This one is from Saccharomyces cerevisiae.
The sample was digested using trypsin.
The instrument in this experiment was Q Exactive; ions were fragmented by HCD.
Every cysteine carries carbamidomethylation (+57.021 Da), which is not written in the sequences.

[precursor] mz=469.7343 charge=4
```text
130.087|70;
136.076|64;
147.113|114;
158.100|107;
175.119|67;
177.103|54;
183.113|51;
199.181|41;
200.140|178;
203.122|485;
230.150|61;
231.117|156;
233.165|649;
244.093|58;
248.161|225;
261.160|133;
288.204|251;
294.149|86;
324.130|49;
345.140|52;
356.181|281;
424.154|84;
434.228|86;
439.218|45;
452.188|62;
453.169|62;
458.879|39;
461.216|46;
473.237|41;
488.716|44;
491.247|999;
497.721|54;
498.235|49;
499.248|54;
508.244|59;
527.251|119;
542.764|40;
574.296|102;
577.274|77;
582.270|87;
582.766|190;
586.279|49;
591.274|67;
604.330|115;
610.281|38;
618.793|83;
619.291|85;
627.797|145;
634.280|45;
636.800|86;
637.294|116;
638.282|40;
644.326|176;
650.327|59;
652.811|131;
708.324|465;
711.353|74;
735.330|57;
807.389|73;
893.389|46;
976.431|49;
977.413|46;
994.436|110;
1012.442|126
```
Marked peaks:
* 147.113 = y(1) +K
* 248.161 = y(2) +T
* 434.228 = y(4) +GE
* 491.247 = y(5) +G
* 604.330 = y(6) +I
* 261.160 = b(2) +FI
* 542.764 = b(10) 2+
* 586.279 = b(11) 2+ +S
* 636.800 = b(12) 2+ +T
* 577.274 = b(17) 3+
* 130.087 = y(1)-NH3
* 230.150 = y(2)-H2O
* 473.237 = y(5)-H2O
* 627.797 = b(12)-H2O 2+
* 233.165 = a(2)
* 244.093 = internal GGE
* 345.140 = internal GGET
Leading candidate: FINGKQHSN[Deamidated]GSTIGGETK
Assignment confidence: tentative, 45%
Not ruled out: FIN[Deamidated]GKQHSNGSTIGGETK (tentative, 40%)
Measured neutral mass: 1874.908 Da